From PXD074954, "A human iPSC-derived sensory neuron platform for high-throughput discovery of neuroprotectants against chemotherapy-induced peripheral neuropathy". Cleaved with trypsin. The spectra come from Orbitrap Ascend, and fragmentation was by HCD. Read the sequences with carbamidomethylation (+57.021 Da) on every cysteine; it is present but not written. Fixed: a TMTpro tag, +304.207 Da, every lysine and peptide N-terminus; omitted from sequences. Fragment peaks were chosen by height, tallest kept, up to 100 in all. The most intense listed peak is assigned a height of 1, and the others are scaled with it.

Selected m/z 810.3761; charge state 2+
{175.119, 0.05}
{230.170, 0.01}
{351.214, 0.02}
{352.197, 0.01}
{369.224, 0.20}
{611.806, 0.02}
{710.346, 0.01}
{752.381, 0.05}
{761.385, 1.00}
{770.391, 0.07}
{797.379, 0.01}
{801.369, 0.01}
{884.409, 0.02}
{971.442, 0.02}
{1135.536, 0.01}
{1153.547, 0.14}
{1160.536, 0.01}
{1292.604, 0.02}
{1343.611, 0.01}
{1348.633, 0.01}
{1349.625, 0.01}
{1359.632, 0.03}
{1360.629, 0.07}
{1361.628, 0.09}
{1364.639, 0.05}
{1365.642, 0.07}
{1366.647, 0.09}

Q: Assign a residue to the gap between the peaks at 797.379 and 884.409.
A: The distance between the peaks is 87.030, which fits the residue mass of serine (S), 87.032.

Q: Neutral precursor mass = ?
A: The expression (m/z − 1.00728) × 2 evaluates to 1618.738 Da.

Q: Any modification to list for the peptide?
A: Yes, it is modified: phosphorylation on S9.

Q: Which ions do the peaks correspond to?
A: 175.12 = y1 +R; 369.22 = y3 +PP; 710.35 = b4; 797.38 = b5 +S; 884.41 = b6 +S; 971.44 = b7 +S; 351.21 = y3-H2O; 352.20 = y3-NH3; 1160.54 = y11-H3PO4; 1153.55 = b9-H3PO4; 761.39 = precursor-H3PO4++; 801.37 = precursor-H2O++

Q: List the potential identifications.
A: GCTSSSSLS[Phospho]PPR [almost certain]

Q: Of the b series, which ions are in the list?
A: b4, b5, b6 and b7.

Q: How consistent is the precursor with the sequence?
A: Error +1.8 ppm vs. calculated m/z 810.3746.

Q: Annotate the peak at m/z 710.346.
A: The peak at m/z 710.346 is assigned to b4, which represents the first 4 residues (GCTS), charge 1+.